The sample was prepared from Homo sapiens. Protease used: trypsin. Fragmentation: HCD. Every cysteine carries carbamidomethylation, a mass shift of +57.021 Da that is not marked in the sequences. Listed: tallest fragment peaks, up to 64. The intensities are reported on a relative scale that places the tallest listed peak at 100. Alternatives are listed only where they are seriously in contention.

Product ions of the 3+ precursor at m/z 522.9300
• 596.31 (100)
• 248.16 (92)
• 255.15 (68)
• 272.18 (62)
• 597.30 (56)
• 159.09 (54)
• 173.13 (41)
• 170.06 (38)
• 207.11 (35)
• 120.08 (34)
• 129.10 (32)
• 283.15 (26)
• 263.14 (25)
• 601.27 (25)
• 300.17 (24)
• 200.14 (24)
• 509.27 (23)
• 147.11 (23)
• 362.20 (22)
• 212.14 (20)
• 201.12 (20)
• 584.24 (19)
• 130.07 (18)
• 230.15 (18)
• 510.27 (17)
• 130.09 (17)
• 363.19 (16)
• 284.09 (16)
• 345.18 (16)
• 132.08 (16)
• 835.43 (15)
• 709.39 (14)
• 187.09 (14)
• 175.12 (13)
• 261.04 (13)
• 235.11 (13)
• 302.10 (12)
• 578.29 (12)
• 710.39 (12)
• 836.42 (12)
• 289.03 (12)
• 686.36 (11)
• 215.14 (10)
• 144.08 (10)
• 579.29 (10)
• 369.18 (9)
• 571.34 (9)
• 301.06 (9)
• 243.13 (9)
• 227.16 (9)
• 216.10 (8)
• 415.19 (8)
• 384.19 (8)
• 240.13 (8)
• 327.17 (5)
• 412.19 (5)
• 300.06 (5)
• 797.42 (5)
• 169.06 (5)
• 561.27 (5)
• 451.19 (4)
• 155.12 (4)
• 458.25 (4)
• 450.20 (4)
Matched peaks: 147.11 y1 | 248.16 y2 | 362.20 y3 | 509.27 y4 | 596.31 y5 | 709.39 y6 | 300.17 b2 | 601.27 b5 | 129.10 y1-18 | 130.09 y1-17 | 230.15 y2-18 | 345.18 y3-17 | 578.29 y5-18 | 579.29 y5-17 | 835.43 y8-18 | 836.42 y8-17 | 272.18 a2 | 173.13 internal-SL-28 | 201.12 internal-SL | 207.11 internal-SF-28 | 215.14 internal-LE-28 | 216.10 internal-NT | 235.11 internal-SF | 243.13 internal-LE | 284.09 internal-EGD-18 | 302.10 internal-EGD | 415.19 internal-LEGD | 450.20 internal-SFNT | 120.08 imm. F | 159.09 imm. W
Suggested sequence: WLEGDLGSLSFNTK
Certainty: 90%
Molecular formula: C71H107N17O23
Monoisotopic mass: 1565.7726 Da
Precursor error: -2.8 ppm
Matched intensity: 60%
Organism: Homo sapiens
Observed mass: 1565.768 Da